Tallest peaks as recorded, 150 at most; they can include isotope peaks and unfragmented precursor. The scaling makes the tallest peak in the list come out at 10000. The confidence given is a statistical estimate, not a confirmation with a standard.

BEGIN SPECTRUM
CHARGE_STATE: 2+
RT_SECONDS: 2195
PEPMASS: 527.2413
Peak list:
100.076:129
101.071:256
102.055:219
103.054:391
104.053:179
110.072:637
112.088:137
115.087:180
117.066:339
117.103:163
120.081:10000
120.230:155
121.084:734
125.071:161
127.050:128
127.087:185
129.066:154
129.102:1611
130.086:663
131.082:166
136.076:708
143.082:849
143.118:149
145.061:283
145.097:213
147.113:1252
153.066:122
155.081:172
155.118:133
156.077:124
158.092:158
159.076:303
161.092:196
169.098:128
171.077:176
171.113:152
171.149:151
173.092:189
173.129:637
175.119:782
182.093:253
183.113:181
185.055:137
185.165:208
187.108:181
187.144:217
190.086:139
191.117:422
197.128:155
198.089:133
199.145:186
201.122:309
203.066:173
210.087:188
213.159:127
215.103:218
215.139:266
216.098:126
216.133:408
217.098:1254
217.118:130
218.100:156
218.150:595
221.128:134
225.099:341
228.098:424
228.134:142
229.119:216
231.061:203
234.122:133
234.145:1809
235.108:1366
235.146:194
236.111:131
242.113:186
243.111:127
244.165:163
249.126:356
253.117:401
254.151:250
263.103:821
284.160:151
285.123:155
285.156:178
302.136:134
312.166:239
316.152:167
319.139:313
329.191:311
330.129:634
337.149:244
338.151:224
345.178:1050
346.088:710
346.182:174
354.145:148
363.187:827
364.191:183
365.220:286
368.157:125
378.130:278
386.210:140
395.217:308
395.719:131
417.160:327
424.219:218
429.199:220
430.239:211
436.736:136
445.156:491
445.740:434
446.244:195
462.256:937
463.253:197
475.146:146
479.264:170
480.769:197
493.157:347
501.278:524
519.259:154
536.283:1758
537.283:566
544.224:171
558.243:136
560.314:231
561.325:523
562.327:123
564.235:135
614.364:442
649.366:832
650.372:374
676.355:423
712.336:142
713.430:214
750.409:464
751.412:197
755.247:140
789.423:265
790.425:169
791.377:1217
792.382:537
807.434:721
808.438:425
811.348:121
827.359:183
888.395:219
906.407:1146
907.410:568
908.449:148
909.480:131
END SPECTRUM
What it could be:
#1 FDDDVVESK, 0.99
Calculated mass: 1052.4662 Da
Precursor mass error: +1.7 ppm
Explained intensity: 52%
Cleavages seen: 8 of 8
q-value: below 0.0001
Neutral mass: 1052.468 Da
Order taken from the database: none
What each peak is: 147.113 -> y1, 234.145 -> y2, 363.187 -> y3, 462.256 -> y4, 561.325 -> y5, 676.355 -> y6, 791.377 -> y7, 906.407 -> y8, 263.103 -> b2, 378.130 -> b3, 493.157 -> b4, 129.102 -> y1-H2O, 130.086 -> y1-NH3, 216.133 -> y2-H2O, 217.118 -> y2-NH3, 345.178 -> y3-H2O, 888.395 -> y8-H2O, 475.146 -> b4-H2O, 235.108 -> a2, 171.149 -> int. VV-CO, 187.108 -> int. DV-CO, 199.145 -> int. VV, 201.122 -> int. VE-CO, 203.066 -> int. DD-CO, 215.103 -> int. DV, 229.119 -> int. VE, 231.061 -> int. DD, 316.152 -> int. VES, 330.129 -> int. DDV, 346.088 -> int. DDD, 429.199 -> int. DDVV, 445.156 -> int. DDDV, 102.055 -> immonium E, 120.081 -> immonium F, 121.084 -> immonium F isotope, 235.146 -> y2 isotope, 236.111 -> a2 isotope, 346.182 -> y3-H2O isotope, 364.191 -> y3 isotope, 562.327 -> y5 isotope, 792.382 -> y7 isotope, 907.410 -> y8 isotope

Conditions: Species: Drosophila melanogaster. Proteins were cut into peptides with trypsin. Setup: Q Exactive, HCD.